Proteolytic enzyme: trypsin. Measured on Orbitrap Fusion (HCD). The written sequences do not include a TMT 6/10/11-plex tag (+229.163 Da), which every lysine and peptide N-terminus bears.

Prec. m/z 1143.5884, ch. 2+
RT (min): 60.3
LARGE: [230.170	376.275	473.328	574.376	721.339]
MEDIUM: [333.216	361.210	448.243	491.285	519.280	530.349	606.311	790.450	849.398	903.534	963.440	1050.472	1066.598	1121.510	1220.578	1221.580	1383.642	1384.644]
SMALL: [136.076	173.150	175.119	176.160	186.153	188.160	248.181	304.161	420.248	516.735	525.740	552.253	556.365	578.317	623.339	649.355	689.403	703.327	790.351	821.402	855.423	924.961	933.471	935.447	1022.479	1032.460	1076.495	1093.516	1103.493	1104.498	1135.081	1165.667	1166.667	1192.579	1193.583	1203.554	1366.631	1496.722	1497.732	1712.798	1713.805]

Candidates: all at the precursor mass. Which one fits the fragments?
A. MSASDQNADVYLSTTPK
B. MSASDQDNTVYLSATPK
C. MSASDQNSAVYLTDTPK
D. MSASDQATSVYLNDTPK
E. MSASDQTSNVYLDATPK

Which one? C, MSASDQNSAVYLTDTPK.

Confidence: high, 99%
Fragment annotation: 136.08 Imm-Y, 230.17 intact tag, 333.22 a1, 361.21 b1, 376.28 y1, 420.25 a2, 448.24 b2, 473.33 y2, 491.29 a3, 519.28 b3, 556.37 y3-18, 574.38 y3, 578.32 a4, 606.31 b4, 689.40 y4, 703.33 b5-18, 721.34 b5, 790.45 y5, 821.40 a6, 849.40 b6, 903.53 y6, 935.45 a7, 963.44 b7, 1022.48 a8, 1032.46 b8-18, 1050.47 b8, 1066.60 y7, 1093.52 a9, 1103.49 b9-18, 1104.50 b9-18+i, 1121.51 b9, 1135.08 p-17^2, 1165.67 y8, 1166.67 y8+i, 1192.58 a10, 1203.55 b10-17, 1220.58 b10, 1221.58 b10+i, 1383.64 b11, 1384.64 b11+i, 1496.72 b12, 1497.73 b12+i, 1712.80 b14, 1713.81 b14+i